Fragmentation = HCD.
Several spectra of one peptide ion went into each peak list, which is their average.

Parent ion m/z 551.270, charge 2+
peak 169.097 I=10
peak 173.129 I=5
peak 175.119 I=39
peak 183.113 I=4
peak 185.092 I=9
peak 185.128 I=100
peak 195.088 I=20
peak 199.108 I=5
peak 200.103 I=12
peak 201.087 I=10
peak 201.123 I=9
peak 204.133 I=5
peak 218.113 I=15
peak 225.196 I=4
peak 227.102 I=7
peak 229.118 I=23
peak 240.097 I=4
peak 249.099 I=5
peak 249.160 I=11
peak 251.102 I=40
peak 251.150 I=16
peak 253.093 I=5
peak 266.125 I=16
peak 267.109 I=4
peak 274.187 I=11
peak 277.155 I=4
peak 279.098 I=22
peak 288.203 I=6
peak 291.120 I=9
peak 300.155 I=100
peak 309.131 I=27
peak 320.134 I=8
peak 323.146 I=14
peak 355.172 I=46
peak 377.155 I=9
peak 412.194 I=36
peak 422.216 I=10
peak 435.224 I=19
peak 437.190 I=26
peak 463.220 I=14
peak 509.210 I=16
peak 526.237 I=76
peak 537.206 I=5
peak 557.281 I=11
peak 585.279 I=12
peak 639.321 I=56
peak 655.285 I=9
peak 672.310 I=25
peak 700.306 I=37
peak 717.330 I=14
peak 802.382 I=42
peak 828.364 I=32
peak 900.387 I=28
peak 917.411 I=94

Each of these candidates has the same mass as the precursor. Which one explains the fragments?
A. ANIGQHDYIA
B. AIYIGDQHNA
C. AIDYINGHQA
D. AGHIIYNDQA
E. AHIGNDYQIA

AIDYINGHQA, choice C.

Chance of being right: 99%
Fragment matches: {"218.113": "y2", "355.172": "y3", "412.194": "y4", "526.237": "y5", "639.321": "y6", "802.382": "y7", "917.411": "y8", "185.128": "b2", "300.155": "b3", "463.220": "b4", "200.103": "y2-H2O", "201.087": "y2-NH3", "509.210": "y5-NH3", "900.387": "y8-NH3", "435.224": "a4", "195.088": "internal GH", "201.123": "internal ID-CO", "229.118": "internal ID", "249.160": "internal YI-CO", "251.102": "internal DY-CO", "266.125": "internal HQ", "277.155": "internal YI", "279.098": "internal DY", "309.131": "internal NGH", "323.146": "internal GHQ", "422.216": "internal INGH", "437.190": "internal NGHQ"}